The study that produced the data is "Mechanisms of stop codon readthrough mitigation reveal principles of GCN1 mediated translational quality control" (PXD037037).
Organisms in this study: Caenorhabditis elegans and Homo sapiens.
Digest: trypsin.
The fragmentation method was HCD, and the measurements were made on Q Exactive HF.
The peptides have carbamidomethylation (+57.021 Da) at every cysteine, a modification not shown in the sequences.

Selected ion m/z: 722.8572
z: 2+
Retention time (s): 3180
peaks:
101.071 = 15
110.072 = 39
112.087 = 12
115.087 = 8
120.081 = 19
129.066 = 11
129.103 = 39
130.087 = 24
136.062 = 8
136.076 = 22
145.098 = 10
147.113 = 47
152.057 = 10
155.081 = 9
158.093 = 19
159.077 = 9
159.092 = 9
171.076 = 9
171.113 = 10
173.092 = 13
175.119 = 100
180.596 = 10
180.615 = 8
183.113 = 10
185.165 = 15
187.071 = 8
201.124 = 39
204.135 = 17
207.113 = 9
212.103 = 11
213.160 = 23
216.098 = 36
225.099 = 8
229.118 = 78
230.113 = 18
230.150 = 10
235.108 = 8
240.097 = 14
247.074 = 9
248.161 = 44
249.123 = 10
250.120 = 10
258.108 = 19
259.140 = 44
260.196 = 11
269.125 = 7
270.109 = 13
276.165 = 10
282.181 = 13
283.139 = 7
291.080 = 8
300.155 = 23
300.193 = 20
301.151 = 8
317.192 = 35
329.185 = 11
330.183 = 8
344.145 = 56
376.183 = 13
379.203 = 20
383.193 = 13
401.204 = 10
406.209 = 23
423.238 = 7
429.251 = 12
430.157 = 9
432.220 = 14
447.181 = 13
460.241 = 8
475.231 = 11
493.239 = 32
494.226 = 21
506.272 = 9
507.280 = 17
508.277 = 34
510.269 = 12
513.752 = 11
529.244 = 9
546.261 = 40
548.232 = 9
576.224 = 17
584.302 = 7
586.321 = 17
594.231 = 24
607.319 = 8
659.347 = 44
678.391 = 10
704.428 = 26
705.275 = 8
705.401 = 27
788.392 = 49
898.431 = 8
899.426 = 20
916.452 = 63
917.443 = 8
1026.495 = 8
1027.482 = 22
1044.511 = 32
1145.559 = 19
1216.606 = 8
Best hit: LDATQQEINDAAR, near certain
Chemical formula: C58H97N19O24
Mass error: +3.1 ppm
Matched intensity: 39%
Backbone bonds with an ion: 10 of 12
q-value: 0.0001
Protein: p-GlycoProtein related (pgp-10, Q18824)
Position in protein: 550-562
Neutral mass: 1443.700 Da
Order not fixed by the main ion series: L1-D2
Peak labels:
| m/z | ion |
|---|---|
| 175.119 | y1 +R |
| 317.192 | y3 +AA |
| 432.220 | y4 +D |
| 546.261 | y5 +N |
| 659.347 | y6 +I |
| 330.183 | y6++ |
| 788.392 | y7 +E |
| 916.452 | y8 +Q |
| 1044.511 | y9 +Q |
| 1145.559 | y10 +T |
| 1216.606 | y11 +A |
| 229.118 | b2 +LD |
| 300.155 | b3 +A |
| 401.204 | b4 +T |
| 158.093 | y1-NH3 |
| 529.244 | y5-NH3 |
| 898.431 | y8-H2O |
| 899.426 | y8-NH3 |
| 1026.495 | y9-H2O |
| 1027.482 | y9-NH3 |
| 513.752 | y9-H2O++ |
| 383.193 | b4-H2O |
| 201.124 | a2 |
| 258.108 | DAA internal |
| 283.139 | ATQ-H2O internal |
| 301.151 | ATQ internal |
| 101.071 | imm Q |
| 112.087 | imm R-NH3 |